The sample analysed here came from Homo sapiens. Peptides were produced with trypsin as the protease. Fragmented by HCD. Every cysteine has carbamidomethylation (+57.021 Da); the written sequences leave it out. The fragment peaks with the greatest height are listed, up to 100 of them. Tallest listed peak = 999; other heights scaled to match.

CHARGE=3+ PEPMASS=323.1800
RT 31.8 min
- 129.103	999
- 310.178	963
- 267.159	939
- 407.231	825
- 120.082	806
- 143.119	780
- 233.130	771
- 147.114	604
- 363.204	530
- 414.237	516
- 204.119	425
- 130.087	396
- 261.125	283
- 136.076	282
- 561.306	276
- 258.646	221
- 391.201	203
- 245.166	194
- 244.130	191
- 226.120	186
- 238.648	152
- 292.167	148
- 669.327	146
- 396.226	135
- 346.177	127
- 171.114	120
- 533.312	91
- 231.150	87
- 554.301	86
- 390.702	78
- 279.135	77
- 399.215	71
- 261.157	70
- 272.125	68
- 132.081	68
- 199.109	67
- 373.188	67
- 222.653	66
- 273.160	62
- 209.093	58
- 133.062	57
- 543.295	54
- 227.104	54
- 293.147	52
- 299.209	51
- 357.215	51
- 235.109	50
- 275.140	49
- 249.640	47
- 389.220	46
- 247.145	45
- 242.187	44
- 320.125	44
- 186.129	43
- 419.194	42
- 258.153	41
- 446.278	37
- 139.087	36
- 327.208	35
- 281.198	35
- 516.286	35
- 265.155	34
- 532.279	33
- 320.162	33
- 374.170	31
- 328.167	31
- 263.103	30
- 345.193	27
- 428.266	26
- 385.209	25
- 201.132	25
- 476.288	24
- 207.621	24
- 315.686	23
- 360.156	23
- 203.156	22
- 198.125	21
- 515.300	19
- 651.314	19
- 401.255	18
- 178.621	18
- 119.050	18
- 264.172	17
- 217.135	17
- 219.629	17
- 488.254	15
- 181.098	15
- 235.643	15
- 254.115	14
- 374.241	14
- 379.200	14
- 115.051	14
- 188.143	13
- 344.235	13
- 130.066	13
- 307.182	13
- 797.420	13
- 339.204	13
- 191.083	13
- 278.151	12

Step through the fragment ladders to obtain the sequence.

The precursor at m/z 323.1800, charge 3+, has a neutral mass of 966.518 Da.

From a start of water plus a proton (19.018), the y ions read from the C-terminal end:
y1 147.114: +128.096 = K
y2 310.178: +163.064 = Y
y3 407.231: +97.053 = P
y4 554.301: +147.070 = F
y5 669.327: +115.026 = D
y6 797.420: +128.093 = K
Subtract the last y ion from the whole peptide (MH+): 170.11 = possibly A + V, or G + L/I (order not shown)

b series | from N-terminus | start H+ (1.007):
b2 171.114: +170.107 = possibly A + V, or G + L/I (order not shown)
b3 299.209: +128.095 = K
b4 414.237: +115.028 = D
b5 561.306: +147.069 = F
Delta mass, final b ion to full peptide (MH+ minus water): 388.21 = a gap of unknown composition

Together the steps give [gap 170.107]KDFPYK, with each open stretch written as its mass.

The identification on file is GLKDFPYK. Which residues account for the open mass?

GL accounts for the 170.107 gap (calc. 170.106).
Calculated mass 966.517 Da; observed 966.518 Da.

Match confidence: probable
Labelled peaks: 129.103 y1-H2O+ | 310.178 y2+ | 407.231 y3+ | 120.082 immonium F | 143.119 a2+ | 233.130 int(PY-CO) | 147.114 y1+ | 414.237 b4+ | 204.119 y3++ | 130.087 y1-NH3+ | 261.125 int(PY) | 136.076 immonium Y | 561.306 b5+ | 391.201 int(KDF) | 244.130 int(KD) | 292.167 y2-H2O+ | 669.327 y5+ | 396.226 b4-H2O+ | 171.114 b2+ | 533.312 a5+ | 554.301 y4+ | 390.702 y6-NH3++ | 399.215 y6++ | 199.109 b4-NH3++ | 543.295 b5-H2O+ | 299.209 b3+ | 357.215 int(LKD) | 235.109 int(DF-CO) | 389.220 y3-H2O+ | 242.187 int(LK) | 281.198 b3-H2O+ | 263.103 int(DF) | 207.621 b4++ | 360.156 int(DFP) | 651.314 y5-H2O+ | 488.254 int(KDFP) | 797.420 y6+